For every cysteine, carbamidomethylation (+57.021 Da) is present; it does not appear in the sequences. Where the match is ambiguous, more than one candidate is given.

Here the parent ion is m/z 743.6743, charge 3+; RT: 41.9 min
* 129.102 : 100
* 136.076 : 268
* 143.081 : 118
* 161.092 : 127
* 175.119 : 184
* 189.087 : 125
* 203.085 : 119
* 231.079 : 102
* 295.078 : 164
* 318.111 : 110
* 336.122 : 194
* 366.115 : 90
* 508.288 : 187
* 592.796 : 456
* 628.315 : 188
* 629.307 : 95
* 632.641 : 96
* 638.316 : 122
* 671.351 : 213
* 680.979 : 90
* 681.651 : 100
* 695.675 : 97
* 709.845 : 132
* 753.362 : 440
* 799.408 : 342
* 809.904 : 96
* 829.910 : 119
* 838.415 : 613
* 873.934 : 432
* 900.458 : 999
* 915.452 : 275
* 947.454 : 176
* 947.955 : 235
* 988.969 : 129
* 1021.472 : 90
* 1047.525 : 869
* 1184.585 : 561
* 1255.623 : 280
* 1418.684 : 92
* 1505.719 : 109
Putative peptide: STM(ox)M(ox)AGLSYAHFTQYGYLR
Match probability: 99%
Close rivals: none
Formula: C99H145N25O30S2; Precursor error: -0.9 ppm; Matched intensity: 86%; Backbone bonds with an ion: 15 of 18; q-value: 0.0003; Species: Escherichia coli; Observed mass: 2228.001 Da
Ion assignments: [(136.076, "imm(Y)"), (161.092, "a2"), (175.119, "y1"), (189.087, "b2"), (295.078, "int M(ox)M(ox)"), (318.111, "b3-H2O"), (336.122, "b3"), (366.115, "int M(ox)M(ox)A"), (508.288, "y4"), (592.796, "y9(2+)"), (628.315, "y10(2+)"), (671.351, "y5"), (680.979, "y17(3+)"), (709.845, "y11(2+)"), (753.362, "y12(2+)"), (799.408, "y6"), (809.904, "y13(2+)"), (838.415, "y14(2+)"), (873.934, "y15(2+)"), (900.458, "y7"), (915.452, "y16-CH4SO(2+)"), (947.454, "y16(2+)"), (947.955, "y16(2+) M+1"), (1047.525, "y8"), (1184.585, "y9"), (1255.623, "y10"), (1418.684, "y11"), (1505.719, "y12")]

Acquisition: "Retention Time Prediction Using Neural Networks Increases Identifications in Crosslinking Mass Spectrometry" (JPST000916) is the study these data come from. Organism: Escherichia coli. Conditions of this sample: material: Fanconi anaemia monoubiquitin ligase complex; extract: SCX fractionation; fraction: SCX 25 to 28. Protease for the digest: trypsin. The mass spectrometer used for acquisition was Q Exactive.